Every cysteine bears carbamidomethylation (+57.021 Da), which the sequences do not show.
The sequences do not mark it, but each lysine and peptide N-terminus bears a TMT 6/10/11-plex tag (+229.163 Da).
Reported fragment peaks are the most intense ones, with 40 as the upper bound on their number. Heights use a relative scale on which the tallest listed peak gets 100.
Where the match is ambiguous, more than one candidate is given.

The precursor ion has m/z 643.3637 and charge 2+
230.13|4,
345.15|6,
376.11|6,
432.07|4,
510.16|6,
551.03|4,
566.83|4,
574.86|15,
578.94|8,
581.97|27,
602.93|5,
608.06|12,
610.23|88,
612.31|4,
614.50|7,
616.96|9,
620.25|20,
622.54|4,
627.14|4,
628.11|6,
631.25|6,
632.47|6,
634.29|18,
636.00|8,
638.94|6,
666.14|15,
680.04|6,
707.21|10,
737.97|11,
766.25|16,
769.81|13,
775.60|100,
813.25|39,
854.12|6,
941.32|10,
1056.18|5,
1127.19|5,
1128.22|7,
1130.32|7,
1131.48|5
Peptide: DSFSPFK (confidence 0.95)
Mods: only the fixed ones
Molecular formula: C55[13C]8H94N10[15N]2O16
Calculated mass: 1284.7120 Da
Mass error: +0.7 ppm
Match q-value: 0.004
Precursor neutral mass: 1284.713 Da
Order not shown by the fragments: P5-F6
Peak assignments:
mz,ion
376.11,y1
432.07,b2
551.03,a3
620.25,y3
634.29,precursor-H2O^2
666.14,b4
707.21,y4
941.32,y6

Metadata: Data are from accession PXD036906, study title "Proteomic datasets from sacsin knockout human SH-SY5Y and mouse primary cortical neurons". The sample derives from Mus musculus. Proteins were proteolysed with trypsin. Fragmented by CID. Fragment m/z values are accurate only to about 0.5.